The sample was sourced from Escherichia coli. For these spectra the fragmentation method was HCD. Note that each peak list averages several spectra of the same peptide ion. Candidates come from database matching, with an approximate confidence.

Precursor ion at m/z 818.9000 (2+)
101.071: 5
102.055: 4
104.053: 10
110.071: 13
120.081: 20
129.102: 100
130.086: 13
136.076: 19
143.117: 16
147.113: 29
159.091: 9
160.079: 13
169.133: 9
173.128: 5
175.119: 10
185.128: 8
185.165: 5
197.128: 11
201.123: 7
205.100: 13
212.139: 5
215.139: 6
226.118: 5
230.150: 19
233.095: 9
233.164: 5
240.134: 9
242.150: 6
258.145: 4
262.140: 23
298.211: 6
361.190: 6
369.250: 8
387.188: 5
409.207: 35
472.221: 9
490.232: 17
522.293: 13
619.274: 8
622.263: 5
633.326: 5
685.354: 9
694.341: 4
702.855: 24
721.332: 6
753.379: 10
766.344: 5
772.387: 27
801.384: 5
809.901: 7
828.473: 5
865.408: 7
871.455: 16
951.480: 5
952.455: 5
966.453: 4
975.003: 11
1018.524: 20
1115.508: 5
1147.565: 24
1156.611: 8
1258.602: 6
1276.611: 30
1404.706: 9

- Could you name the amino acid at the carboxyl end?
  K, lysine.

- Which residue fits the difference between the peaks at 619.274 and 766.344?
  Here the gap is 147.070, a match for phenylalanine (F) with its residue mass of 147.068.

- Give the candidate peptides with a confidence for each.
  MTKEEFVSYIFDK
Chance of being right: 99%

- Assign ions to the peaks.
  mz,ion
129.10,y_1-H2O
409.21,y_3
1276.61,y_10
147.11,y_1
772.39,y_6
1147.57,y_9
702.86,y_11++
262.14,y_2
1018.52,y_8
120.08,imm(F)
230.15,internal TK
136.08,imm(Y)
490.23,b_4
871.46,y_7
522.29,y_4
205.10,a_2
130.09,y_1-NH3
104.05,imm(M)
753.38,y_12++
685.35,y_5
472.22,b_4-H2O
1404.71,y_11
233.10,b_2
240.13,internal KE-H2O
619.27,b_5
865.41,b_7
809.90,precursor-H2O++
1258.60,y_10-H2O
361.19,b_3
766.34,b_6
1115.51,b_9
212.14,internal TK-H2O
387.19,internal KEE
258.15,internal KE
102.06,imm(E)
694.34,y_11-NH3++